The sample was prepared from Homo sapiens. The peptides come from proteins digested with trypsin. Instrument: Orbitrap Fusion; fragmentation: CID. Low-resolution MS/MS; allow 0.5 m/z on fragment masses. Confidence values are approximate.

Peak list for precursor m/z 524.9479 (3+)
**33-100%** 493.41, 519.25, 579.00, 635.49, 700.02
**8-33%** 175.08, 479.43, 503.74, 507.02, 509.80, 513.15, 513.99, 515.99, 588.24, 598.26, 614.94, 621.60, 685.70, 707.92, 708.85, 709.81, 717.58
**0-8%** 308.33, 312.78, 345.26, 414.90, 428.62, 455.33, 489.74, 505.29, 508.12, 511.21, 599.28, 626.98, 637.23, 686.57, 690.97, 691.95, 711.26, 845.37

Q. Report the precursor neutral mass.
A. Neutral mass: 1571.822 Da; formula: (m/z − 1.00728) × 3.

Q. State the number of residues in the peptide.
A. It contains 11 residues.

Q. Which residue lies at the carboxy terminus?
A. R (arginine).

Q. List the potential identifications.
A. [TMT6plex]-DRNLQEGNLER [0.99]

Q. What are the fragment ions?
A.
700.02	b10^2
579.00	b8^2
519.25	prec-H2O^3
493.41	b6^2
635.49	b9^2
588.24	y5
598.26	b3-NH3
614.94	y10^2
175.08	y1
308.33	b3^2
690.97	b10-H2O^2
428.62	b5^2
711.26	b4-NH3
345.26	b1
845.37	y7
599.28	b3-NH3 13C

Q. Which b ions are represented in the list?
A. b1, b3, b5, b6, b8, b9 and b10.

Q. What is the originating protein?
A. Transmembrane emp24 domain-containing protein 1 (TMED1, Q13445), residues 182 to 192.

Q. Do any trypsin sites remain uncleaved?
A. Uncut after R2; total 1.